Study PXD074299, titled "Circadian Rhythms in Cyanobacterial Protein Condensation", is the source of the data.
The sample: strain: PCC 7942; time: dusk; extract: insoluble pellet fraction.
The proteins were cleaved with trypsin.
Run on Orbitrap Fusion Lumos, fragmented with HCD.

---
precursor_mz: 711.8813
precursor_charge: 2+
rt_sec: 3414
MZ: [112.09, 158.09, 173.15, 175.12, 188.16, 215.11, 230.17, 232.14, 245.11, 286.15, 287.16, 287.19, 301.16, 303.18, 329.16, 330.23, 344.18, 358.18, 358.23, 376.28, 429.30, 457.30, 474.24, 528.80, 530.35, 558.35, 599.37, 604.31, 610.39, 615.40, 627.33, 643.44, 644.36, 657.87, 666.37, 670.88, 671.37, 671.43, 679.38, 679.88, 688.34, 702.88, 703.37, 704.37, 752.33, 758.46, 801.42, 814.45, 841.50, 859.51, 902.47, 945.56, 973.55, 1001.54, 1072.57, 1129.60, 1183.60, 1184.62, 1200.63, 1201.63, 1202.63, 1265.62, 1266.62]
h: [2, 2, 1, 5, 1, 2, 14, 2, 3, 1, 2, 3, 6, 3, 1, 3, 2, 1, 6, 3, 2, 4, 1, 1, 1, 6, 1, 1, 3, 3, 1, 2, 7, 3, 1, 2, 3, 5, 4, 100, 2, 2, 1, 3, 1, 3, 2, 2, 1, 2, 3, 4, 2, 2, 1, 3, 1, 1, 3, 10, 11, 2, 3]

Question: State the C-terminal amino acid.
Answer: R (arginine).

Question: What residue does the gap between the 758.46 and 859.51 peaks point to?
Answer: Here the gap is 101.05, a match for threonine (T) with its residue mass of 101.05.

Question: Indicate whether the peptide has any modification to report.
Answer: Reportable modification: yes; a TMT 6/10/11-plex tag on the N-terminus and oxidation on M9.

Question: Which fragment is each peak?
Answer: 175.12: y1 +R, 232.14: y2 +G, 303.18: y3 +A, 752.33: y7, 287.19: b1 +(tmt)-G, 358.23: b2 +A, 457.30: b3 +V, 558.35: b4 +T, 671.43: b5 +I, 758.46: b6 +S, 859.51: b7 +T, 973.55: b8 +N, 158.09: y1-NH3, 215.11: y2-NH3, 286.15: y3-NH3, 688.34: y7-CH4SO, 801.42: y8-CH4SO, 902.47: y9-CH4SO, 1001.54: y10-CH4SO, 1072.57: y11-CH4SO, 841.50: b7-H2O, 330.23: a2, 429.30: a3, 530.35: a4, 643.44: a5, 945.56: a8, 679.88: p-CH4SO^2+, 702.88: p-H2O^2+, 703.37: p-NH3^2+, 112.09: imm R-NH3, 230.17: cleaved tag

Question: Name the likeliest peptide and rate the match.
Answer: (tmt)-GAVTISTNM(ox)AGR
Probability correct: 99%

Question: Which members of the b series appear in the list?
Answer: b1, b2, b3, b4, b5, b6, b7 and b8.

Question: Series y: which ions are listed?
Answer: y1, y2, y3 and y7.

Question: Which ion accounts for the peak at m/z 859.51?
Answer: m/z 859.51 is assigned as b7, that is, the first 7 residues (GAVTIST), charge 1+.